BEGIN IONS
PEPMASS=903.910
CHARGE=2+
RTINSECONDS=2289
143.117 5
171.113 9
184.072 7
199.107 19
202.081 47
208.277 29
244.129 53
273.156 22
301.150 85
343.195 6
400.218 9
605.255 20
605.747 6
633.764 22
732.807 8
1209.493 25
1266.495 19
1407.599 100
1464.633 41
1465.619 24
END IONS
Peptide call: [Carbamidomethyl]-SGVVPTPDENTSDEFR
Probability correct: 40%
Next best: none of these (confidence 60%)
Ions assigned:
y10	1209.493
y10^2+	605.255
y12	1407.599
b2	202.081
b3	301.150
b4	400.218
b2-18	184.072
a3	273.156
int. PT-28	171.113
int. PT	199.107

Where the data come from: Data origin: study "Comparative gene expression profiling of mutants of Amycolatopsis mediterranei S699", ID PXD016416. Species sampled: Amycolatopsis mediterranei S699. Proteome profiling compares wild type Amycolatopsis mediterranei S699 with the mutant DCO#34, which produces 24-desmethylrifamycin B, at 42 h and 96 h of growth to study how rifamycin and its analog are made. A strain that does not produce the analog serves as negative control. Sample details: material: cells. The protease used was trypsin. Instrument of acquisition: Q Exactive.